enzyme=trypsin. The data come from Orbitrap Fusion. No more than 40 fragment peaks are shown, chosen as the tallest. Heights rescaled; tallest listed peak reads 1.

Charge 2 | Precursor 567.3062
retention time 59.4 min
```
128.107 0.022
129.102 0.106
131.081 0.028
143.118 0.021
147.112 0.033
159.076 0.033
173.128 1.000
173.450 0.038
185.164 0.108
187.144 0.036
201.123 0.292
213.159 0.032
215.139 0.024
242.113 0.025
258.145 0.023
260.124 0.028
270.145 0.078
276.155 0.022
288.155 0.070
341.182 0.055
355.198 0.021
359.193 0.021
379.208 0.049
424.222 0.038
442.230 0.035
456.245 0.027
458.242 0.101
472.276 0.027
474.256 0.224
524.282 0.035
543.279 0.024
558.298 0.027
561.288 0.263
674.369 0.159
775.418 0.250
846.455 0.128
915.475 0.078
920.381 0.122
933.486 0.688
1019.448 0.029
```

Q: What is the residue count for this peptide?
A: Residue count: 11.

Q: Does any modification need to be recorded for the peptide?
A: Nope.

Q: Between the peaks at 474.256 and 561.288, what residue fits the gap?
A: gap=87.032; residue=serine (S); residue mass=87.032

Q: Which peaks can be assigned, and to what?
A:
* 147.112 = y(1) +K
* 276.155 = y(2) +E
* 474.256 = y(4) +PT
* 561.288 = y(5) +S
* 674.369 = y(6) +L
* 775.418 = y(7) +T
* 846.455 = y(8) +A
* 933.486 = y(9) +S
* 201.123 = b(2) +SI
* 288.155 = b(3) +S
* 359.193 = b(4) +A
* 129.102 = y(1)-H2O
* 258.145 = y(2)-H2O
* 456.245 = y(4)-H2O
* 543.279 = y(5)-H2O
* 379.208 = y(7)-H2O++
* 915.475 = y(9)-H2O
* 458.242 = y(9)-H2O++
* 270.145 = b(3)-H2O
* 341.182 = b(4)-H2O
* 442.230 = b(5)-H2O
* 173.128 = a(2)
* 558.298 = prec-H2O++
* 131.081 = SA-CO internal
* 159.076 = SA internal
* 187.144 = TL-CO internal
* 215.139 = TL internal
* 242.113 = SAT-H2O internal
* 260.124 = SAT internal

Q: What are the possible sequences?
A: SISATLSPTEK, 0.99

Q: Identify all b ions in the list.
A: b2, b3 and b4.

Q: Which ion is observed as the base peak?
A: The peak at m/z 173.128 belongs to a(2), i.e. the first 2 residues (SI), charge 1+, minus CO.